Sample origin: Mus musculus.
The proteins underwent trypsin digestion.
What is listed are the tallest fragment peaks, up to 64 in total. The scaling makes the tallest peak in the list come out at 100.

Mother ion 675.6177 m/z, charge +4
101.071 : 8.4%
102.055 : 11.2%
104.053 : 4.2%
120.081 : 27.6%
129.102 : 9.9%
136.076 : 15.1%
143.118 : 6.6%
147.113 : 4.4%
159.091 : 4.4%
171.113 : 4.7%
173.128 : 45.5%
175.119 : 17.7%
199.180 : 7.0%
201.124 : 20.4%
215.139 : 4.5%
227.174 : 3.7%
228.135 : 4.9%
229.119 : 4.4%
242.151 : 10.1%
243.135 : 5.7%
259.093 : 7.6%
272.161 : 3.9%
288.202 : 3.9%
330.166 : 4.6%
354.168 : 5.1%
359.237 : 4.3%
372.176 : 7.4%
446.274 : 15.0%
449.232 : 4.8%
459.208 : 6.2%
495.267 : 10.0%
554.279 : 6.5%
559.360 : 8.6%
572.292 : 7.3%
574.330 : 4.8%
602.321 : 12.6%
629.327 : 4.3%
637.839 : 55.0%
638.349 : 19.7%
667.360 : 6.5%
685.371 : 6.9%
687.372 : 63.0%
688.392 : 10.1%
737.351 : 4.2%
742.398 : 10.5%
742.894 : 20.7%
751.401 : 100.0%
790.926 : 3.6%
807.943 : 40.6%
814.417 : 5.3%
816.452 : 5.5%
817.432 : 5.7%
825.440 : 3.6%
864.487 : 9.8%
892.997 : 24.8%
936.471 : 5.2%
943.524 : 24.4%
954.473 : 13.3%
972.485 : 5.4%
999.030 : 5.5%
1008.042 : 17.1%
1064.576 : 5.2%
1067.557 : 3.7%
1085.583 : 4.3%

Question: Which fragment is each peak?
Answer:
  175.119 y1 +R
  288.202 y2 +I
  359.237 y3 +A
  446.274 y4 +S
  559.360 y5 +L
  688.392 y6 +E
  817.432 y7 +E
  602.321 y10++ +TRE
  637.839 y11++ +A
  687.372 y12++ +V
  751.401 y13++ +Q
  807.943 y14++ +I
  864.487 y15++ +L
  892.997 y16++ +G
  943.524 y17++ +T
  1008.042 y18++ +E
  1064.576 y19++ +L
  201.124 b2 +TV
  330.166 b3 +E
  459.208 b4 +E
  572.292 b5 +L
  685.371 b6 +L
  814.417 b7 +E
  972.485 b9 +TG
  1085.583 b10 +L
  629.327 y11-NH3++
  742.398 y13-H2O++
  742.894 y13-NH3++
  999.030 y18-H2O++
  554.279 b5-H2O
  667.360 b6-H2O
  954.473 b9-H2O
  1067.557 b10-H2O
  173.128 a2
  143.118 internal-GL-CO
  171.113 internal-GL
  199.180 internal-LL-CO
  215.139 internal-EL-CO
  227.174 internal-LL
  228.135 internal-QV
  229.119 internal-VE
  242.151 internal-IQ
  243.135 internal-EL
  259.093 internal-EE
  272.161 internal-TGL
  354.168 internal-EEL-H2O
  372.176 internal-EEL
  101.071 immonium Q
  102.055 immonium E

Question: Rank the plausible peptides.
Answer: TVEELLETGLIQVATREEELSAIR (prob. 99%)

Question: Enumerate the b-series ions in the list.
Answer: b2, b3, b4, b5, b6, b7, b9 and b10.